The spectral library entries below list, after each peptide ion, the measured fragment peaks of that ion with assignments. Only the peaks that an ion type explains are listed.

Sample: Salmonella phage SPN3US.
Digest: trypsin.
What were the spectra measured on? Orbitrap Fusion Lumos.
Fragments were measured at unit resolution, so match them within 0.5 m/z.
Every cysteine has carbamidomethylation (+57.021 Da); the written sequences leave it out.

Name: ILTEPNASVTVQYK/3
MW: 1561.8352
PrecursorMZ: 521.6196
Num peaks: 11
136.1 53 immonium Y
147.1 41 y1
199.2 91 a2
227.2 43 b2
310.2 49 y2
438.3 33 y3
439.3 40 b4-H2O or y8-H2O²⁺
537.4 28 y4
638.3 100 y5
639.3 48 y5 M+1
737.5 35 y6
Match probability: 99%

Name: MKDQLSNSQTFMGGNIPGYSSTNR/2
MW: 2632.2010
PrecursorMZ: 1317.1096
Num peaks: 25
175.1 11 y1
260.1 5 b2
272.1 5 y2-NH3
289.2 6 y2
357.2 17 b3-H2O
372.3 5 y3-H2O
375.2 8 b3
390.2 4 y3
477.2 9 y4
485.2 5 b4-H2O
486.2 7 b4-NH3
503.3 6 b4
564.3 15 y5
565.2 7 y5 M+1
616.4 5 b5
727.3 5 y6
784.3 10 y7
785.3 6 y7 M+1
817.3 5 b7
864.3 13 y8-NH3
865.4 9 y8-NH3 M+1
881.4 100 y8
994.5 6 y9
1032.5 4 b9
1222.6 8 y12
Match probability: 99%

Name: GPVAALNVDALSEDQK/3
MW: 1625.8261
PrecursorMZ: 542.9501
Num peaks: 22
127.2 11 a2
147.2 12 y1
155.1 19 b2
226.2 11 a3
254.2 13 b3
257.2 10 y2-H2O
275.2 24 y2
325.2 16 b4
390.3 16 y3
396.3 25 b5
509.4 19 b6
519.3 14 y4
606.3 100 y5
607.3 36 y5 M+1
623.4 19 b7
719.4 30 y6
720.4 13 y6 M+1
790.4 24 y7
791.4 14 y7 M+1
837.5 11 b9
905.4 26 y8
906.5 16 y8 M+1
Match probability: 99%

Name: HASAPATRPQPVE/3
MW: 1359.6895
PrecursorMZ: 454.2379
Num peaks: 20
110.1 13 immonium H
130.1 7 y1-H2O
148.1 18 y1
181.1 8 a2
209.1 26 b2
232.6 4 b5²⁺
296.1 4 b3
344.2 3 y3
349.2 4 b4-H2O
367.2 16 b4
396.9 8 b8²⁺
445.4 3 b9²⁺
500.4 11 b10-H2O²⁺
509.4 100 b10²⁺
551.4 4 y5-H2O
558.0 3 b11²⁺
607.6 3 b12²⁺
809.4 11 y7-NH3
810.5 3 y7-NH3 M+1
977.6 5 y9-NH3
Match probability: 99%